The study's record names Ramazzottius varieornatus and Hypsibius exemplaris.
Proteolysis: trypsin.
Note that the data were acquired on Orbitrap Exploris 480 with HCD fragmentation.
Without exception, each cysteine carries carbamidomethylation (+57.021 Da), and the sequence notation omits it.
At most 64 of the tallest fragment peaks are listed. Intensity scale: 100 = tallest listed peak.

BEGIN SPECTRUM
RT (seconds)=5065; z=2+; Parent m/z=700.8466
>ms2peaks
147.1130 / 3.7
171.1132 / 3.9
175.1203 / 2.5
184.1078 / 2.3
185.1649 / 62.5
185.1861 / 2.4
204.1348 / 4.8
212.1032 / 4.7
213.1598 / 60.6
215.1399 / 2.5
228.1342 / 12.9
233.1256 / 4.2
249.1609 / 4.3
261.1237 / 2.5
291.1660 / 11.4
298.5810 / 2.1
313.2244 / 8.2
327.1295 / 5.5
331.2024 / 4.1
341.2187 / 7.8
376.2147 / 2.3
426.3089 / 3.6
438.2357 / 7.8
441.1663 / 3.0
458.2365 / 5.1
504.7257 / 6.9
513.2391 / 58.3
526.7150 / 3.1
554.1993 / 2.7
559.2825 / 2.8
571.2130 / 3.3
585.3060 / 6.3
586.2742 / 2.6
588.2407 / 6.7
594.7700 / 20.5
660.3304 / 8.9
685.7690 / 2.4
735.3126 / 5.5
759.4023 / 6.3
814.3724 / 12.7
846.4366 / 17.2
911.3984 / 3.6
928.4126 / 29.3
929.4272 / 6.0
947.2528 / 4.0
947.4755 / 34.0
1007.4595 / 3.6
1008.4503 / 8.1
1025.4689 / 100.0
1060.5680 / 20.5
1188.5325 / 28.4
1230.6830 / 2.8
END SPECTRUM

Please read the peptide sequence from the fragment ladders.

Charge 2+ and m/z 700.8466 put the neutral mass of the precursor at 1399.679 Da.

The y-ion series, read from the C-terminus, with a start of 19.018 (water plus a proton):
y1 147.1130: +128.0952 = K
y2 204.1348: +57.0218 = G
y3 291.1660: +87.0312 = S
y4 438.2357: +147.0697 = F
y5 585.3060: +147.0703 = F
y7 814.3724: +229.0664 = tentatively D + N, order unknown
y8 928.4126: +114.0402 = N
y9 1025.4689: +97.0563 = P
y10 1188.5325: +163.0636 = Y
From: last y ion; to: whole peptide (MH+); difference: 212.15 = tentatively L/I + V, order unknown

So far the sequence reads [gap 212.15]YPN[gap 229.0664]FFSGK, with masses in place of the unread parts.

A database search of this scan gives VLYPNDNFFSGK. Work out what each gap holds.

212.15: VL, 212.152 by calculation
229.0664: DN, 229.070 by calculation
Its calculated mass is 1399.677 Da, and the precursor gives 1399.679.

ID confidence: almost certain, 99%
Assigned peaks: 147.1130 [y1], 184.1078 [internal PN-28], 185.1649 [a2], 204.1348 [y2], 212.1032 [internal PN], 213.1598 [b2], 261.1237 [internal YP], 291.1660 [y3], 327.1295 [internal PND], 438.2357 [y4], 504.7257 [y9-17(2+)], 513.2391 [y9(2+)], 585.3060 [y5], 588.2407 [internal PNDNF], 594.7700 [y10(2+)], 735.3126 [internal PNDNFF], 814.3724 [y7], 911.3984 [y8-17], 928.4126 [y8], 1007.4595 [y9-18], 1008.4503 [y9-17], 1025.4689 [y9], 1188.5325 [y10]